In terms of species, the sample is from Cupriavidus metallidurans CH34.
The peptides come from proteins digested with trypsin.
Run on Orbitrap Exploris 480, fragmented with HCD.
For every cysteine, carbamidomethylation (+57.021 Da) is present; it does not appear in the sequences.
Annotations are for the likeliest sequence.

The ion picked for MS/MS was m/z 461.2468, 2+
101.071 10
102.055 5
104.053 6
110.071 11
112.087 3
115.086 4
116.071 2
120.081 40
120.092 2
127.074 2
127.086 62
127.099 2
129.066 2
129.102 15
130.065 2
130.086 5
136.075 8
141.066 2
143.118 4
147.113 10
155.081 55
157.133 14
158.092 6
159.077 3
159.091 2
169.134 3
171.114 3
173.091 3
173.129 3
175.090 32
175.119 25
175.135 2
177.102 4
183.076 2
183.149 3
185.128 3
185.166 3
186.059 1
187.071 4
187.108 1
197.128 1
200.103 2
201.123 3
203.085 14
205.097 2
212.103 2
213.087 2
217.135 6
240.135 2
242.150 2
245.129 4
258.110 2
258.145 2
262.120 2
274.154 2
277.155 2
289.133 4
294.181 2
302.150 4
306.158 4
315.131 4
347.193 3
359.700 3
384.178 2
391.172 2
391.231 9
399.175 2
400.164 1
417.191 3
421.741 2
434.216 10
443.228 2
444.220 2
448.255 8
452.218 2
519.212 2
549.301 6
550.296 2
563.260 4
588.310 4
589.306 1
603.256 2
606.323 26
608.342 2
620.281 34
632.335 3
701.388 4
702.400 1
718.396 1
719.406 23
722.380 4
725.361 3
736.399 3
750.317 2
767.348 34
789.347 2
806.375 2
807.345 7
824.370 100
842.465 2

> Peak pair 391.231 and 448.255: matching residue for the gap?
Measured gap 57.024 versus residue mass 57.021: a match to glycine (G).

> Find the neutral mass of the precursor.
With 1.00728 as the proton mass, (m/z − 1.00728) × 2 = 920.479 Da.

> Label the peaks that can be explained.
- y1 +K, 147.11
- y2 +F, 294.18
- y3 +P, 391.23
- y4 +G, 448.26
- y5 +T, 549.30
- y6 +G, 606.32
- y7 +I, 719.41
- b2 +AM, 203.09
- y1-H2O, 129.10
- y1-NH3, 130.09
- y2-NH3, 277.16
- y6-H2O, 588.31
- a2, 175.09
- GPF internal, 302.15
- imm. M, 104.05
- imm. F, 120.08

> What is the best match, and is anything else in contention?
AMIGTGPFK
Confidence in the match: 99%
Not ruled out: nothing close

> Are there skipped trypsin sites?
None.

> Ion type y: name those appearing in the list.
y1, y2, y3, y4, y5, y6 and y7.

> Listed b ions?
b2.

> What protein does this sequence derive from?
Extracellular solute-binding, family 5 ABC-type transporter protein (Rmet_2496, Q1LKF3), residues 196 to 204.